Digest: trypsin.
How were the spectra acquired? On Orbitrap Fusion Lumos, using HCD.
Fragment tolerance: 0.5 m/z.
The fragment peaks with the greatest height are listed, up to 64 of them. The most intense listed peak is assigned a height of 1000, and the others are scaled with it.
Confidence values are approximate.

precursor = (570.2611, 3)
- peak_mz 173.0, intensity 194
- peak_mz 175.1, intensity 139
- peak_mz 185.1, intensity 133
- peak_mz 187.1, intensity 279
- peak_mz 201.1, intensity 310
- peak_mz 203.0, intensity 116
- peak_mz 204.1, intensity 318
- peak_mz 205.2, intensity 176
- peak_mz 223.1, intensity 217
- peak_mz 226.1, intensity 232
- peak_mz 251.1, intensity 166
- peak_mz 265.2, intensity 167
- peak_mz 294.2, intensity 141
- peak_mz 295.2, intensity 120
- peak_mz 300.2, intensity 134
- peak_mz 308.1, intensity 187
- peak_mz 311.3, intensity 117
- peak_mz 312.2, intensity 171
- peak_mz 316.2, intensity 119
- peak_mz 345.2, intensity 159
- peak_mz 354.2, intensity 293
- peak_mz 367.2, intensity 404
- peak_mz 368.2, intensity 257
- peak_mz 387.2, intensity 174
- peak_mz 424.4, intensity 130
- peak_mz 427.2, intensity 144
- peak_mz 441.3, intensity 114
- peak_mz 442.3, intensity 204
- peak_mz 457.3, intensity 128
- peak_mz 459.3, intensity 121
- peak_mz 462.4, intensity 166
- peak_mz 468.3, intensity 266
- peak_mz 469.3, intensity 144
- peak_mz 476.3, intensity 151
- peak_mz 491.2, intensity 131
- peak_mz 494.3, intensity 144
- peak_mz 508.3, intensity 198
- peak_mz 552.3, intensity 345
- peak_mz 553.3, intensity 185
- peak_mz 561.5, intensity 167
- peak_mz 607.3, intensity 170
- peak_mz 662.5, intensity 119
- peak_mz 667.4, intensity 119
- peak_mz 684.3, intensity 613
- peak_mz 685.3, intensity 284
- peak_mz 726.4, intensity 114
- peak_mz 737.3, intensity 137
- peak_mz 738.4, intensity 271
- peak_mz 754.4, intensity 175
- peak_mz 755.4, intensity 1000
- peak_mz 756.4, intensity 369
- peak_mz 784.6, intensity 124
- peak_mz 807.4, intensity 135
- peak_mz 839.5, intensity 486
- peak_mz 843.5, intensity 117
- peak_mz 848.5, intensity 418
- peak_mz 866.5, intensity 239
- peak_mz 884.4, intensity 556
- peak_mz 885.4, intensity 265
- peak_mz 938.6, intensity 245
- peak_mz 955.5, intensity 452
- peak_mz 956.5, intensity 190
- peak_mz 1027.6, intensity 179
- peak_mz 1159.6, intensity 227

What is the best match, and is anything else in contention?
1. ADISYGFAEADTTYGK: 99%

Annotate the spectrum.
187.1,b2
204.1,y2
300.2,b3
367.2,y3
387.2,b4
468.3,y4
607.3,b6
667.4,y6-NH3
684.3,y6
685.3,y6+i
754.4,b7
755.4,y7
756.4,y7+i
807.4,b8-H2O
884.4,y8
885.4,y8+i
955.5,y9
956.5,y9+i
1159.6,y11

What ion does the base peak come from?
The peak at m/z 755.4 is assigned to y7, which represents the last 7 residues (ADTTYGK), charge 1+.

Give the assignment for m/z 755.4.
That's y7 at m/z 755.4, in other words the last 7 residues (ADTTYGK), charge 1+.

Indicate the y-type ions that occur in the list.
y2, y3, y4, y6, y7, y8, y9 and y11.

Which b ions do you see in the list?
b2, b3, b4, b6 and b7.